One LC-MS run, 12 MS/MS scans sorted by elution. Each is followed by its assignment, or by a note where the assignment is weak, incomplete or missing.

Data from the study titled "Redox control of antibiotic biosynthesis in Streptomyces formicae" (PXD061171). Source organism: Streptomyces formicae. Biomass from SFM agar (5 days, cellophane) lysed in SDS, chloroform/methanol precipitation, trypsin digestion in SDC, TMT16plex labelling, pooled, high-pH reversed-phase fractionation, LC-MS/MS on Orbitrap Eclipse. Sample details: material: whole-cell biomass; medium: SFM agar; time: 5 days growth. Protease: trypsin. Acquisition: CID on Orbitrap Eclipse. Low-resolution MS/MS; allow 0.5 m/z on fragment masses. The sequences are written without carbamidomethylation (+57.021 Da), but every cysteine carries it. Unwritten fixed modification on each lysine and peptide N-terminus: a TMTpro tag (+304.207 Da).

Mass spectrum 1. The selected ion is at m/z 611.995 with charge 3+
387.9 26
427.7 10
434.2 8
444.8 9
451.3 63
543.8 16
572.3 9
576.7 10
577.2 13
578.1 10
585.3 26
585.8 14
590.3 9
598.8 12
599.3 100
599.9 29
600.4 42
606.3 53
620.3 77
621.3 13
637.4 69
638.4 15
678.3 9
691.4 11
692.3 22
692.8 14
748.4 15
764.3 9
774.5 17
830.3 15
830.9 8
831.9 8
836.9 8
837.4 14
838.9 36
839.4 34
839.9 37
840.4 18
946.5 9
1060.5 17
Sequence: EADAGPTNHWK, confident
Protein's organism: Streptomyces formicae
Assignments: {"387.9": "y3++", "434.2": "b1", "444.8": "y4++", "451.3": "y1", "543.8": "y6++", "572.3": "y7++", "590.3": "b9-H2O++", "599.3": "b9++", "606.3": "prec-H2O+++", "620.3": "b3", "621.3": "b3 M+1", "637.4": "y2", "638.4": "y2 M+1", "691.4": "b4", "748.4": "b5", "774.5": "y3", "946.5": "b7", "1060.5": "b8"}

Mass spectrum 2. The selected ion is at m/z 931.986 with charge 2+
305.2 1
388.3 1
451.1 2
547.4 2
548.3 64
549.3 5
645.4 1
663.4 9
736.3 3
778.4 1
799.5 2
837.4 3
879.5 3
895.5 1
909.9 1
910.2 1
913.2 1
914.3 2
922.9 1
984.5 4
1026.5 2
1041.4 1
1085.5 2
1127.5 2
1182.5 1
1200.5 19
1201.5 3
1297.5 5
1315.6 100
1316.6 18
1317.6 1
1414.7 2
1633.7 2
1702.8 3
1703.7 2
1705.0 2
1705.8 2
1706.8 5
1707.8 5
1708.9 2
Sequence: GSGTETFTDDPK, confident
Protein's organism: Streptomyces formicae
Assignments: {"548.3": "y2", "549.3": "y2 M+1", "645.4": "y3-H2O", "663.4": "y3", "736.3": "b5", "778.4": "y4", "837.4": "b6", "879.5": "y5", "984.5": "b7", "1026.5": "y6", "1085.5": "b8", "1127.5": "y7", "1182.5": "b9-H2O", "1200.5": "b9", "1201.5": "b9 M+1", "1297.5": "b10-H2O", "1315.6": "b10", "1316.6": "b10 M+1", "1414.7": "y10"}

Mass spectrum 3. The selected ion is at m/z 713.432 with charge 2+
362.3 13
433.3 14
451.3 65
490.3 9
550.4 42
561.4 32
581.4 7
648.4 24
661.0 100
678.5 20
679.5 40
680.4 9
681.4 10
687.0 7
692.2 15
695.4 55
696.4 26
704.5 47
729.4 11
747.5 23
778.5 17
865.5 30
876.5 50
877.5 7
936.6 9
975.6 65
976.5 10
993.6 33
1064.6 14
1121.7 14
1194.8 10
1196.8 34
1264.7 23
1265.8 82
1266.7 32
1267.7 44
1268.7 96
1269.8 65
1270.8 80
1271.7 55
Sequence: GAGASVEVK, confident
Protein's organism: Streptomyces formicae
Assignments: {"362.3": "b1", "433.3": "b2", "451.3": "y1", "490.3": "b3", "550.4": "y2", "561.4": "b4", "648.4": "b5", "679.5": "y3", "680.4": "y3 M+1", "704.5": "prec-H2O++", "729.4": "b6-H2O", "747.5": "b6", "778.5": "y4", "865.5": "y5", "876.5": "b7", "877.5": "b7 M+1", "936.6": "y6", "975.6": "b8", "976.5": "b8 M+1", "993.6": "y7", "1064.6": "y8"}

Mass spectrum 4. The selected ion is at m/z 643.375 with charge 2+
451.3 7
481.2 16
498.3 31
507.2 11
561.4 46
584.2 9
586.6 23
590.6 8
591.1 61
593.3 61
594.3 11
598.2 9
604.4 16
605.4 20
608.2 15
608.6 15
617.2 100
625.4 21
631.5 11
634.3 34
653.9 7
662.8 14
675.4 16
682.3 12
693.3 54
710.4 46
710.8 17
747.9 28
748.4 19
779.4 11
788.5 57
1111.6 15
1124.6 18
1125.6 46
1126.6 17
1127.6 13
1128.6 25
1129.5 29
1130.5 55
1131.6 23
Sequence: GLEAIPPER, confident
Protein's organism: Streptomyces formicae
Assignments: {"481.2": "y4-NH3", "498.3": "y4", "604.4": "b3", "634.3": "prec-H2O++", "675.4": "b4", "682.3": "y6", "788.5": "b5", "1111.6": "b8"}

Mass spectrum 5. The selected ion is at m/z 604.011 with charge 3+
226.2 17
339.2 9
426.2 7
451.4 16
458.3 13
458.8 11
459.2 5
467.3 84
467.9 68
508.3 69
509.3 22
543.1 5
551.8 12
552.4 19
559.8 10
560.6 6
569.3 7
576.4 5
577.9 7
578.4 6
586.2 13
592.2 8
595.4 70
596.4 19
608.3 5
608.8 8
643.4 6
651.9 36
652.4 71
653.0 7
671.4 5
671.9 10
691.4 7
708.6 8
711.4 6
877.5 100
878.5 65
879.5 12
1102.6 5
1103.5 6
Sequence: SLDAGEPQLSGK, confident
Protein's organism: Streptomyces formicae
Assignments: {"226.2": "y1++", "451.4": "y1", "458.3": "y6-H2O++", "467.3": "y6++", "508.3": "y2", "509.3": "y2 M+1", "560.6": "y8++", "578.4": "y3-NH3", "595.4": "y3", "596.4": "y3 M+1", "608.3": "b9++", "651.9": "b10++", "671.4": "b11-H2O++", "708.6": "y4", "877.5": "b6", "878.5": "b6 M+1", "1102.6": "b8"}

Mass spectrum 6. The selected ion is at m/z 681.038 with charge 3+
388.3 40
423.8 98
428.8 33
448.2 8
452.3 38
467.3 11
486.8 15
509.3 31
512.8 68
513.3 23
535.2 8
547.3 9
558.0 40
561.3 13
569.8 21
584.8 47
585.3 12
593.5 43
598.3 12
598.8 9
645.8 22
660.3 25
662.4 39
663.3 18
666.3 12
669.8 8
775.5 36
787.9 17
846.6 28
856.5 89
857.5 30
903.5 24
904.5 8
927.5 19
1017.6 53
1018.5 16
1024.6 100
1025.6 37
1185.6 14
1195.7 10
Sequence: NGADLAGNPAPVVLDTGR, confident
Protein's organism: Streptomyces formicae
Assignments: {"428.8": "y8++", "448.2": "y4", "512.8": "y10++", "547.3": "b3", "558.0": "b9++", "561.3": "y5", "569.8": "y11++", "593.5": "b10++", "598.3": "y12++", "660.3": "y6", "662.4": "b4", "663.3": "b4 M+1", "775.5": "b5", "846.6": "b6", "856.5": "y8", "857.5": "y8 M+1", "903.5": "b7", "904.5": "b7 M+1", "927.5": "y9", "1017.6": "b8", "1018.5": "b8 M+1", "1024.6": "y10", "1025.6": "y10 M+1", "1185.6": "b10", "1195.7": "y12"}

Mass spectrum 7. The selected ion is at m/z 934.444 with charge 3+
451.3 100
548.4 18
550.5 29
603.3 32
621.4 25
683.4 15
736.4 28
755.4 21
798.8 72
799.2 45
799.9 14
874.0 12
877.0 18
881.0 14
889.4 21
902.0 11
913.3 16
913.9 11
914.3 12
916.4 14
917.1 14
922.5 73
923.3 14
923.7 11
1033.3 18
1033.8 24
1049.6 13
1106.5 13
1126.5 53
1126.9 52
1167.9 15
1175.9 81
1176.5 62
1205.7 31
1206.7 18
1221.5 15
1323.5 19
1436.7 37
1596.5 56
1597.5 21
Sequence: YGSNYCGDTNCPSVWDAVK, confident
Protein's organism: Streptomyces formicae
Assignments: {"451.3": "y1", "550.5": "y2", "603.3": "y3-H2O or y8++", "621.4": "y3", "683.4": "y9++", "736.4": "y4", "798.8": "b11++", "877.0": "y13++", "889.4": "b5", "922.5": "y5", "923.3": "y5 M+1", "1033.8": "b15++", "1049.6": "b6", "1106.5": "b7", "1126.5": "b17++", "1167.9": "y18++", "1175.9": "b18++", "1205.7": "y8", "1206.7": "y8 M+1", "1221.5": "b8", "1436.7": "b10", "1596.5": "b11", "1597.5": "b11 M+1"}

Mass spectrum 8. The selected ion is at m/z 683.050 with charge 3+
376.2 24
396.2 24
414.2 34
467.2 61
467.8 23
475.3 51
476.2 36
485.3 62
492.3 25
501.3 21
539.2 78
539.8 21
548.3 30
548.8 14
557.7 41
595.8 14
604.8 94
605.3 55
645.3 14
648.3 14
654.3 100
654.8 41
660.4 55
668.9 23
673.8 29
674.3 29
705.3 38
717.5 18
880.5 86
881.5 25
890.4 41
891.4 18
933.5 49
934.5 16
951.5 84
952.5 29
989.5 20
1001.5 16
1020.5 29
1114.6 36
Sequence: EYFGTVIPVGDNK, possible
Assignments: {"467.2": "y6++", "492.3": "b6-H2O++", "501.3": "b6++", "548.3": "y2-NH3", "548.8": "b7-H2O++", "557.7": "b7++", "933.5": "y6", "934.5": "y6 M+1", "1001.5": "b6", "1114.6": "b7"}

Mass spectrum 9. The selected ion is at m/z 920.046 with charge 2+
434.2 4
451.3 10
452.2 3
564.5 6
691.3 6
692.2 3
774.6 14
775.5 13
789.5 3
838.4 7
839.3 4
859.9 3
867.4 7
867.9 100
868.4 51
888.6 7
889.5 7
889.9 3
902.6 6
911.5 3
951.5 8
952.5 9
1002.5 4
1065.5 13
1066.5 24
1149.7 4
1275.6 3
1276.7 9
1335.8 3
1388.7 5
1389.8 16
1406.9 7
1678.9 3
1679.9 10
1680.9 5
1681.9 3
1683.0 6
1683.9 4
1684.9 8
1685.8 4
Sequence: EAGEFINPIIK, confident
Protein's organism: Streptomyces formicae
Assignments: {"434.2": "b1", "451.3": "y1", "452.2": "y1 M+1", "564.5": "y2", "691.3": "b4", "692.2": "b4 M+1", "774.6": "y4", "838.4": "b5", "839.3": "b5 M+1", "888.6": "y5", "951.5": "b6", "1065.5": "b7", "1275.6": "b9"}

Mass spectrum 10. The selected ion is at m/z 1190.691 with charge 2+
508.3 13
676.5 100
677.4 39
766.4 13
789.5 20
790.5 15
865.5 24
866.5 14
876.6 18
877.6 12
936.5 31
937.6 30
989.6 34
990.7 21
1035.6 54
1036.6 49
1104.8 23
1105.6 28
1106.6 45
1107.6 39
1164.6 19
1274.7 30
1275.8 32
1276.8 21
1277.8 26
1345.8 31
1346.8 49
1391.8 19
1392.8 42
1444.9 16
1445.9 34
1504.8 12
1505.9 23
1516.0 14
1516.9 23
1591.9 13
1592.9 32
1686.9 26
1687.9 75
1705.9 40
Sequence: FGEQVAVAGIDLSLPAGK, confident
Protein's organism: Streptomyces formicae
Assignments: {"508.3": "y2", "676.5": "y4", "677.4": "y4 M+1", "766.4": "b4", "789.5": "y5", "865.5": "b5", "866.5": "b5 M+1", "876.6": "y6", "877.6": "y6 M+1", "936.5": "b6", "989.6": "y7", "990.7": "y7 M+1", "1035.6": "b7", "1104.8": "y8", "1106.6": "b8", "1107.6": "b8 M+1", "1274.7": "y10", "1345.8": "y11", "1391.8": "b11", "1444.9": "y12", "1504.8": "b12", "1516.0": "y13", "1591.9": "b13", "1686.9": "b14-H2O", "1687.9": "b14-NH3"}

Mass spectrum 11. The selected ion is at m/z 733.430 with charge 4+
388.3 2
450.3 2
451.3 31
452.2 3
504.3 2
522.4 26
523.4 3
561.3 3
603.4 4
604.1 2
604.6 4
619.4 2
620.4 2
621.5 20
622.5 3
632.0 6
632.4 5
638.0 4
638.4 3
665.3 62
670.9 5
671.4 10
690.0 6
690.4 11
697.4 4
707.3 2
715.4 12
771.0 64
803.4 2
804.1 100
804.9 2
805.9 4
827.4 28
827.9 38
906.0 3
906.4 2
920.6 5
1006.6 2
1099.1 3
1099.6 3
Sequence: KDADAVLAAFAETVGEIVAK, probable
Protein's organism: Streptomyces formicae
Assignments: {"451.3": "y1", "452.2": "y1 M+1", "504.3": "y2-H2O", "522.4": "y2", "523.4": "y2 M+1", "603.4": "y3-H2O", "621.5": "y3", "622.5": "y3 M+1", "906.0": "b12++", "920.6": "y6", "1099.1": "b16++"}

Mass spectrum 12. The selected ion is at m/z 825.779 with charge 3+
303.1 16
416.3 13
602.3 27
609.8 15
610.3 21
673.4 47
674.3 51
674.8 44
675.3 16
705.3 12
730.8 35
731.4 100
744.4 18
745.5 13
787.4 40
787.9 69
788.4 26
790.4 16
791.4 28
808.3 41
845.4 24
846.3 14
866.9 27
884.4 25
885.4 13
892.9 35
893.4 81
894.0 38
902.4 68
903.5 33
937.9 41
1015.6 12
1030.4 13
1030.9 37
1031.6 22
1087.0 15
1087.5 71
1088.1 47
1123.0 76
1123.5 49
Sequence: VVCANDALAELLGTAADALAGR, probable
Protein's organism: Streptomyces formicae
Assignments: {"303.1": "y3", "416.3": "y4", "602.3": "y6", "609.8": "b9++", "673.4": "y7", "730.8": "b11++", "744.4": "y8", "787.9": "b12++", "845.4": "y9", "846.3": "y9 M+1", "866.9": "b14++", "884.4": "y10-H2O", "885.4": "y10-H2O M+1", "892.9": "b15-H2O++", "902.4": "y10", "903.5": "y10 M+1", "937.9": "b16++", "1015.6": "y11", "1030.9": "b18++", "1087.5": "b19++", "1123.0": "b20++"}